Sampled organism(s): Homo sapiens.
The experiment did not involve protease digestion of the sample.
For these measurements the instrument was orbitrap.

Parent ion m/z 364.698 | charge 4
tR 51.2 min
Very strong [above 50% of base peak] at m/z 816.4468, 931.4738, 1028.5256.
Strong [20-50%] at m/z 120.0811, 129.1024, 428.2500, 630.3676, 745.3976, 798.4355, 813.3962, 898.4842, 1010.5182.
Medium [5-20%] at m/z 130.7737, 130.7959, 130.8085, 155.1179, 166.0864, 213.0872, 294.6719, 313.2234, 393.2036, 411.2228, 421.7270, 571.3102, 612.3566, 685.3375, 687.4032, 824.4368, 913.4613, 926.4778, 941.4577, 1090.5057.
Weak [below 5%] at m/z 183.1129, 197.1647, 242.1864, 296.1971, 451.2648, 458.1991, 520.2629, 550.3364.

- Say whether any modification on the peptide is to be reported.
  The answer is no.

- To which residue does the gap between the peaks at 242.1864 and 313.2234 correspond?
  The peaks are 71.0370 apart, matching alanine (A) with residue mass 71.0371.

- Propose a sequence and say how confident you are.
  #1 KLADPDEVARRW, probability 0.99

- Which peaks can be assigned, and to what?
  213.0872: DP internal, 242.1864: b2, 294.6719: y4++, 296.1971: b3-NH3, 313.2234: b3, 411.2228: b4-NH3, 428.2500: b4, 571.3102: y4-NH3, 687.4032: y5, 798.4355: y6-H2O, 816.4468: y6, 913.4613: y7-H2O, 931.4738: y7, 1010.5182: y8-H2O, 1028.5256: y8